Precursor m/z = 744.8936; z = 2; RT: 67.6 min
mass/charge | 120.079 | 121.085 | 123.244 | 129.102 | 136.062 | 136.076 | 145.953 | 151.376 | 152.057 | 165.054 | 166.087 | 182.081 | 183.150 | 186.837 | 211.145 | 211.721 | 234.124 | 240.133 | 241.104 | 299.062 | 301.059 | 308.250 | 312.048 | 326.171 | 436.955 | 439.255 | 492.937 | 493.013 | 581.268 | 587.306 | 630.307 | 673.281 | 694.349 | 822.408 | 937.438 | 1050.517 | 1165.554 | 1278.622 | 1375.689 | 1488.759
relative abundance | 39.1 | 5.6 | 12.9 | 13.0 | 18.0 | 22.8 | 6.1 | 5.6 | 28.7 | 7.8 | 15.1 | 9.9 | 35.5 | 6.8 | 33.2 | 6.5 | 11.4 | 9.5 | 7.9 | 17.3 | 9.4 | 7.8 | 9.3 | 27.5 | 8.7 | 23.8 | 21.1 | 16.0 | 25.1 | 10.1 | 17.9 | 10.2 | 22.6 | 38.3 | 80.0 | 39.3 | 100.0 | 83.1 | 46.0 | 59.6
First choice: LPIDIDQLSGRDF
Probability correct: 99%
Formula: C66H105N17O22 | Calculated monoisotopic mass: 1487.7620 Da | Precursor error: +7.1 ppm | Backbone bonds with an ion: 9 of 12 | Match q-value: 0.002 | Protein: Oxidation resistance protein 1 (OXR1, Q8N573) | Residues: 286-298 | Order taken from the database: S9-D12
Fragment annotation: 1165.554 = y10, 1278.622 = y11, 937.438 = y8, 1375.689 = y12, 1050.517 = y9, 120.079 = imm(F), 822.408 = y7, 183.150 = a2, 211.145 = b2, 326.171 = int(PID), 581.268 = y5, 439.255 = b4, 694.349 = y6, 166.087 = y1

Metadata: Derived from Homo sapiens. Conditions of this sample: strain: C1R.B*35:01; material: B-lymphoblastoid cells; genotype: transfected with HLA-B*35:01; treatment: uninfected; extract: HLA class I peptides immunopurified with W6/32 antibody; fraction: pool 2. Proteolytic digestion was not part of the sample preparation. Instrument = Q Exactive.